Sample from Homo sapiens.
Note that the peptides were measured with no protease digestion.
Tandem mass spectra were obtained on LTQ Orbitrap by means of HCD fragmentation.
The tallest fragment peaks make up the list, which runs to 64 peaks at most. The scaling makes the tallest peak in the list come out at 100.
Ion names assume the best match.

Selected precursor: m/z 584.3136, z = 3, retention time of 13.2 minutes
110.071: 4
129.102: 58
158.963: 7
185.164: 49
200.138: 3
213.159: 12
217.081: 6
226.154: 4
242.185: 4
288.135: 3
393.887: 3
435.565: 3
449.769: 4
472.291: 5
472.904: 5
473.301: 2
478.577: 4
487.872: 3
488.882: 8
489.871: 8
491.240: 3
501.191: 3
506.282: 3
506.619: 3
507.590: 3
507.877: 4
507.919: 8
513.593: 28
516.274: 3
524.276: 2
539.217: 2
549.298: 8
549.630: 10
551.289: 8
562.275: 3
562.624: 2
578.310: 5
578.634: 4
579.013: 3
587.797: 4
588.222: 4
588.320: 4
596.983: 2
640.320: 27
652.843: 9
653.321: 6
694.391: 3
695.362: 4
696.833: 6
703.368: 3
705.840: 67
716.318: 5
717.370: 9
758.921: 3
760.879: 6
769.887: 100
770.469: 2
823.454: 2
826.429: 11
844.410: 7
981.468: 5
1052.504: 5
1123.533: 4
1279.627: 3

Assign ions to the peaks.
110.071 is imm(H), 185.164 is a2, 213.159 is b2, 217.081 is y2-H2O, 242.185 is internal IK, 288.135 is internal MGV, 472.291 is b4, 473.301 is b4 iso1, 491.240 is y8++, 501.191 is y4, 513.593 is y14+++, 551.289 is y15+++, 562.275 is y10++, 578.310 is parent-H2O+++, 578.634 is parent-NH3+++, 588.222 is y5, 640.320 is y12++, 696.833 is y13-H2O++, 705.840 is y13++, 716.318 is y6, 758.921 is b14++, 760.879 is y14-H2O++, 769.887 is y14++, 826.429 is y15++, 844.410 is y7, 981.468 is y8, 1052.504 is y9, 1123.533 is y10, 1279.627 is y12

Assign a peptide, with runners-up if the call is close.
VIKMGVAAHKKSHEES
Probability: 0.99